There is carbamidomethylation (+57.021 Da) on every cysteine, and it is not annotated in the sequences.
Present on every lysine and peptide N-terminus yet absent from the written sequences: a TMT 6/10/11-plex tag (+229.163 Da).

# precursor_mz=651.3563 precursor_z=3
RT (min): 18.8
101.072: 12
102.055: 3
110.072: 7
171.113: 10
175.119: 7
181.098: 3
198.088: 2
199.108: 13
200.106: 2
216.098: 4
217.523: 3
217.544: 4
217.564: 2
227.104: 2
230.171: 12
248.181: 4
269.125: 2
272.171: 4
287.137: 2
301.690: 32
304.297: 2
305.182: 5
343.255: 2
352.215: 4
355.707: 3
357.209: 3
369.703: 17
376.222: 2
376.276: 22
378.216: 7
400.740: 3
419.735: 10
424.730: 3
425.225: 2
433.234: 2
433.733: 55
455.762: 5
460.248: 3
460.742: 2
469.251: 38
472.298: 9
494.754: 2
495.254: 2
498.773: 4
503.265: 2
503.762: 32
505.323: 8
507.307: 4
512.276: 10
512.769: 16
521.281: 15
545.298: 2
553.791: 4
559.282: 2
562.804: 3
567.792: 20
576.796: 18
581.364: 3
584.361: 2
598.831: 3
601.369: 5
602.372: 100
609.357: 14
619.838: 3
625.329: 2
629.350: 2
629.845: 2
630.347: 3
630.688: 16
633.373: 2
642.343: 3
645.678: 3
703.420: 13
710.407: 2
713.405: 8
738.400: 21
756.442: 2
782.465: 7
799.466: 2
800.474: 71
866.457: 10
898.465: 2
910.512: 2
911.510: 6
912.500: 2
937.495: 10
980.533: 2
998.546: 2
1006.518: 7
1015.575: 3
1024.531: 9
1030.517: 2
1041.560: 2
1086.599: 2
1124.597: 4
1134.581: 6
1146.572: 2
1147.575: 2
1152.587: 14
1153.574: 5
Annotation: [(101.07, "imm Q"), (102.06, "imm E"), (110.07, "imm H"), (171.11, "int. PT-CO"), (181.10, "int. PT-H2O"), (198.09, "int. SQ-H2O"), (199.11, "int. PT"), (216.10, "int. SQ"), (227.10, "int. PE"), (230.17, "intact tag"), (269.13, "int. QAS-H2O"), (287.14, "int. QAS"), (301.69, "y_3++"), (305.18, "b_3++"), (343.26, "b_1"), (352.22, "y_4++"), (369.70, "b_4++"), (376.28, "y_1"), (400.74, "y_5++"), (424.73, "b_5-H2O++"), (433.73, "b_5++"), (455.76, "y_6-H2O++"), (460.25, "b_6-H2O++"), (460.74, "b_6-NH3++"), (469.25, "b_6++"), (472.30, "b_2"), (503.76, "b_7-H2O++"), (505.32, "y_2"), (512.77, "b_7++"), (567.79, "b_8-H2O++"), (576.80, "b_8++"), (581.36, "a_3"), (584.36, "y_3-H2O"), (598.83, "y_9-H2O++"), (602.37, "y_3"), (609.36, "b_3"), (625.33, "b_9++"), (645.68, "prec-NH3+++"), (703.42, "y_4"), (710.41, "a_4"), (738.40, "b_4"), (782.47, "y_5-H2O"), (800.47, "y_5"), (866.46, "b_5"), (911.51, "y_6-NH3"), (937.50, "b_6"), (998.55, "y_7-NH3"), (1006.52, "b_7-H2O"), (1024.53, "b_7"), (1086.60, "y_8"), (1124.60, "a_8"), (1134.58, "b_8-H2O"), (1152.59, "b_8")]
Ranked matches:
#1 LEHEQASQPTPEK, probability 99%
Monoisotopic mass: 1951.0417 Da
Intensity explained: 79%
Cleavages seen: 12 of 12
Neutral mass: 1951.047 Da

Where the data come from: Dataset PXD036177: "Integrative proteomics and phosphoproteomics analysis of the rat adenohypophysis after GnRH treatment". Sample organism: Rattus norvegicus. Protein cleavage by trypsin. MS2 spectra: HCD, acquired on Q Exactive HF.